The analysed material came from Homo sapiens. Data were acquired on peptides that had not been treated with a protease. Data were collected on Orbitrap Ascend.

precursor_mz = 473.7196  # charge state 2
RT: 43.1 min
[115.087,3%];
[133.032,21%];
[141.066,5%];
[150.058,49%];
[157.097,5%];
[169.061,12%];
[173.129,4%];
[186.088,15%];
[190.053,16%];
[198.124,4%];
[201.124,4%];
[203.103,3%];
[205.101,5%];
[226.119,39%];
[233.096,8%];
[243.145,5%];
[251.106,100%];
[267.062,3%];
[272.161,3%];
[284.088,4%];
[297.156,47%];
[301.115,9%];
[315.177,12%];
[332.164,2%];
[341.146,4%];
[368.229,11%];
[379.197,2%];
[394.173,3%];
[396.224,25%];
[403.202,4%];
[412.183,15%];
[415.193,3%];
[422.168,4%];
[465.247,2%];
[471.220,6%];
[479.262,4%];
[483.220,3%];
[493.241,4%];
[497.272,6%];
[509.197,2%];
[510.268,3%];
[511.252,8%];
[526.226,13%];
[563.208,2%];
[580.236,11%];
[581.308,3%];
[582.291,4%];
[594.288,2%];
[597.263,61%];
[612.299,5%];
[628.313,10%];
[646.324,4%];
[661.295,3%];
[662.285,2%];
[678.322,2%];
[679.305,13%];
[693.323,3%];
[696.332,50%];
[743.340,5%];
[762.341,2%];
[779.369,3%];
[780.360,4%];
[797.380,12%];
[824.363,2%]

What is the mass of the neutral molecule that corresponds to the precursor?
945.425 Da, i.e. (m/z − 1.00728) × 2.

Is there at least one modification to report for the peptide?
No, none.

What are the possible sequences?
{"NADPQAVTM": "99%"}

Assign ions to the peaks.
y1 = 150.06, b2-17 = 169.06, int(VT-28) = 173.13, b2 = 186.09, int(PQ-28) = 198.12, int(VT) = 201.12, int(PQ) = 226.12, y2-18 = 233.10, y2 = 251.11, int(AVT) = 272.16, b3-17 = 284.09, int(PQA) = 297.16, b3 = 301.12, y3-18 = 332.16, int(DPQ) = 341.15, int(PQAV) = 396.22, y4-18 = 403.20, int(ADPQ) = 412.18, int(PQAVT) = 497.27, b5-17 = 509.20, b5 = 526.23, b6-17 = 580.24, b6 = 597.26, y6-18 = 628.31, y6 = 646.32, b7-18 = 678.32, b7-17 = 679.31, b7 = 696.33, y7-18 = 743.34, b8-18 = 779.37, b8-17 = 780.36, b8 = 797.38

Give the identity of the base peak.
The peak at m/z 251.106 is assigned to y2, which represents the last 2 residues (TM), charge 1+.

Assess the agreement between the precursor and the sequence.
Calc. m/z 473.7186, error +2.2 ppm.

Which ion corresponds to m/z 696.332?
m/z 696.332 corresponds to b7, i.e. the first 7 residues (NADPQAV), charge 1+.